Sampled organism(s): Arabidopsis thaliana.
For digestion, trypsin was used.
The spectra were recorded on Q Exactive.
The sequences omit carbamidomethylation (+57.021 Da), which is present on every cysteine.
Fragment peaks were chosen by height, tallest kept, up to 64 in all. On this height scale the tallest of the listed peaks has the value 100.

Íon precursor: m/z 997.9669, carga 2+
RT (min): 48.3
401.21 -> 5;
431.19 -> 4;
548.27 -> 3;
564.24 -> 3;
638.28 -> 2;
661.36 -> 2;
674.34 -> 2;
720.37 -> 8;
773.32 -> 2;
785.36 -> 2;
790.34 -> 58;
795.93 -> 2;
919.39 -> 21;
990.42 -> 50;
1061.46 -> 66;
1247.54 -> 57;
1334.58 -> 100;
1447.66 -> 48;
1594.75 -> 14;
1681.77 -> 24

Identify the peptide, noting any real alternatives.
DVVSFLSWAAEPEMEER
Match confidence: confident
Other possibilities: none in contention

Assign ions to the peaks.
401.21 is b4; 548.27 is b5; 564.24 is y4; 661.36 is b6; 773.32 is y6-NH3; 790.34 is y6; 919.39 is y7; 990.42 is y8; 1061.46 is y9; 1247.54 is y10; 1334.58 is y11; 1447.66 is y12; 1594.75 is y13; 1681.77 is y14